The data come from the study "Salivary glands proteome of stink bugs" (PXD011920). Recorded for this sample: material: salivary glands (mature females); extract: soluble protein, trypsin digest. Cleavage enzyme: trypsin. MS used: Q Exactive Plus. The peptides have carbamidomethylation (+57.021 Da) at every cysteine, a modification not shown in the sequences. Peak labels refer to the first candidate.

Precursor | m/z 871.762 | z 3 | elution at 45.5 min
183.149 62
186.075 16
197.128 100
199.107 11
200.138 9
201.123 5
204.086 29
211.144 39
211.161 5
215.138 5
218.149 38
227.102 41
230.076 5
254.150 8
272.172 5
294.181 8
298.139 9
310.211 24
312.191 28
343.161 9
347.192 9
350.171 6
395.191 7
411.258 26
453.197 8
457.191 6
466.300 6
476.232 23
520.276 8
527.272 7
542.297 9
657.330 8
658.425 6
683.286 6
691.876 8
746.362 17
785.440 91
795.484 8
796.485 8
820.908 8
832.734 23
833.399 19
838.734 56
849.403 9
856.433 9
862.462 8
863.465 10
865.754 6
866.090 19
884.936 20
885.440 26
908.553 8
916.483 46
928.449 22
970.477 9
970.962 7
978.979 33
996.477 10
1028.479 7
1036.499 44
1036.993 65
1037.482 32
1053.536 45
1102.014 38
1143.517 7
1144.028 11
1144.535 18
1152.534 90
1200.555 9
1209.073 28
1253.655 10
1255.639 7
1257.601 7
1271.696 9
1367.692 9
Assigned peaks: 183.149 [int. PI-CO]; 197.128 [b2]; 200.138 [y2-H2O]; 201.123 [y2-NH3]; 211.144 [int. PI]; 215.138 [int. IT]; 218.149 [y2]; 294.181 [int. PIT-H2O]; 310.211 [b3]; 312.191 [int. PIT]; 347.192 [y3]; 411.258 [b4]; 476.232 [y4]; 527.272 [y9++]; 542.297 [b5]; 657.330 [b6]; 785.440 [y7]; 820.908 [y14++]; 838.734 [y23+++]; 849.403 [b16++]; 856.433 [y15++]; 865.754 [precursor-H2O+++]; 866.090 [precursor-NH3+++]; 884.936 [y16++]; 885.440 [y16++ iso1]; 916.483 [y8]; 928.449 [y17++]; 970.477 [y18-NH3++]; 978.979 [y18++]; 1036.499 [y19++]; 1036.993 [y19++ iso1]; 1053.536 [y9]; 1102.014 [y20++]; 1143.517 [y21-H2O++]; 1144.028 [y21-NH3++]; 1144.535 [y21-NH3++ iso1]; 1152.534 [y21++]; 1200.555 [y22-NH3++]; 1209.073 [y22++]; 1253.655 [y11]; 1257.601 [y23++]; 1367.692 [y12]
Interpretation: VPITMDTSGACLNSLHMPLVEEAK [99%]
Modifications: only the fixed ones; Molecular formula: C111H185N29O37S3; Monoisotopic mass: 2612.2648 Da; Explained intensity: 75%; Backbone bonds with an ion: 18 of 23; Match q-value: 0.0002; Measured neutral mass: 2612.264 Da